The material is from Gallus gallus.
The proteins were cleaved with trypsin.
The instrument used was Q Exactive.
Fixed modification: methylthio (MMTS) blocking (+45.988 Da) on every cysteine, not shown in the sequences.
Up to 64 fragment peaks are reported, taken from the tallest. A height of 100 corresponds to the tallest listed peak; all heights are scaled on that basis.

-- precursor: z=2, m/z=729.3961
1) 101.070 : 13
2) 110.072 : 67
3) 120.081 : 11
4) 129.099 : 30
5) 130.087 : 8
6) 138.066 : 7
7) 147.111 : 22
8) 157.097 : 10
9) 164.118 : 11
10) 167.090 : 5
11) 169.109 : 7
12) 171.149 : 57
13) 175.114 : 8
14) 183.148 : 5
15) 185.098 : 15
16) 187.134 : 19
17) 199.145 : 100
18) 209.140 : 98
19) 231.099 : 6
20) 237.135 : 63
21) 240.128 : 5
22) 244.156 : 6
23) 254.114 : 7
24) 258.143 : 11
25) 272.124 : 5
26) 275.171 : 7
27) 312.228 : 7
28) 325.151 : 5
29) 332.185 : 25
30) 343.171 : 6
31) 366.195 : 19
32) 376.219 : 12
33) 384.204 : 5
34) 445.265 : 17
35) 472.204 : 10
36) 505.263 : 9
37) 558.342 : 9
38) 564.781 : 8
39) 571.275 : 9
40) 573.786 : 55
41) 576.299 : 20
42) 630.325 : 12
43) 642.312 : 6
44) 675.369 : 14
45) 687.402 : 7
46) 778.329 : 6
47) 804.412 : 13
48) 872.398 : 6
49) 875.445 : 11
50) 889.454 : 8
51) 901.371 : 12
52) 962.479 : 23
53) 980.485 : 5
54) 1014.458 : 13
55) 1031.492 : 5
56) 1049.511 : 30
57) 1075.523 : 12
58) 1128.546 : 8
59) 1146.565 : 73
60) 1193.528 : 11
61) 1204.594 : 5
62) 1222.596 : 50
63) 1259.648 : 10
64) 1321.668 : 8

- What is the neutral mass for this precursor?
  The value is 1456.778 Da, the product of (m/z − 1.00728) and 2.

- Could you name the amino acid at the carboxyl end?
  The residue is lysine (K).

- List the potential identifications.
  VVLPSSAEVAETQK (confidence 99%)

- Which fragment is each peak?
  m/z 147.111: y1
m/z 275.171: y2
m/z 376.219: y3
m/z 505.263: y4
m/z 576.299: y5
m/z 675.369: y6
m/z 804.412: y7
m/z 875.445: y8
m/z 962.479: y9
m/z 1049.511: y10
m/z 1146.565: y11
m/z 573.786: y11(2+)
m/z 1259.648: y12
m/z 630.325: y12(2+)
m/z 199.145: b2
m/z 312.228: b3
m/z 130.087: y1-17
m/z 258.143: y2-17
m/z 1031.492: y10-18
m/z 1128.546: y11-18
m/z 564.781: y11-18(2+)
m/z 171.149: a2
m/z 231.099: internal ET
m/z 254.114: internal PSS-18
m/z 272.124: internal PSS
m/z 472.204: internal PSSAE
m/z 571.275: internal PSSAEV
m/z 101.070: imm. Q

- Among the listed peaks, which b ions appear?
  b2 and b3.

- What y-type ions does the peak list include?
  y1, y2, y3, y4, y5, y6, y7, y8, y9, y10, y11 and y12.